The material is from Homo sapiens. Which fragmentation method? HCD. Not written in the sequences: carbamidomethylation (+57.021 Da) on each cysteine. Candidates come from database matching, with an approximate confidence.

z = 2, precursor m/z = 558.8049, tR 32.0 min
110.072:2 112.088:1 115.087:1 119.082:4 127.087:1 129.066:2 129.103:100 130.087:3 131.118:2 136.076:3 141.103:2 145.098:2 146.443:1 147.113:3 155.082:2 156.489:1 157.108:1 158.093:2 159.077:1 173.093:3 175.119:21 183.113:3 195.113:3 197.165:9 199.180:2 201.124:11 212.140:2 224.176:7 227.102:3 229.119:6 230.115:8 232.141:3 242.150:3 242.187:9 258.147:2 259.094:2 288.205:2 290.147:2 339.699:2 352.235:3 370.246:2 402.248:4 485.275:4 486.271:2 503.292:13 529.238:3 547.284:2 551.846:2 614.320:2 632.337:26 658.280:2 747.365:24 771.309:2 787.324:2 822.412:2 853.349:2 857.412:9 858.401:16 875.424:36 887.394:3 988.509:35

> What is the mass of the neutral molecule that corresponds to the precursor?
The m/z less the proton mass (1.00728), all multiplied by 2, is 1115.595 Da.

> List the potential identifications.
  KLQDETNLR (prob. 0.99)

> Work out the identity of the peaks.
y7 = 875.42; y8 = 988.51; y5 = 632.34; y6 = 747.37; y1 = 175.12; y7-NH3 = 858.40; y4 = 503.29; b2 = 242.19; y7-H2O = 857.41; b2-H2O = 224.18; b4 = 485.28; y3 = 402.25; LQ internal = 242.15; b3-H2O = 352.24; b3 = 370.25; b5 = 614.32; y2 = 288.21; y4-NH3 = 486.27; y1-NH3 = 158.09; Imm-R-NH3 = 112.09; y1-H2O = 157.11

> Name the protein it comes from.
Glial fibrillary acidic protein (GFAP, P14136), residues 154 to 162.

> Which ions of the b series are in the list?
b2, b3, b4 and b5.

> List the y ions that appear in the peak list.
y1, y2, y3, y4, y5, y6, y7 and y8.

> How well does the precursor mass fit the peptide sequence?
The calculated m/z equals 558.8040; accordingly, the error equals +1.6 ppm.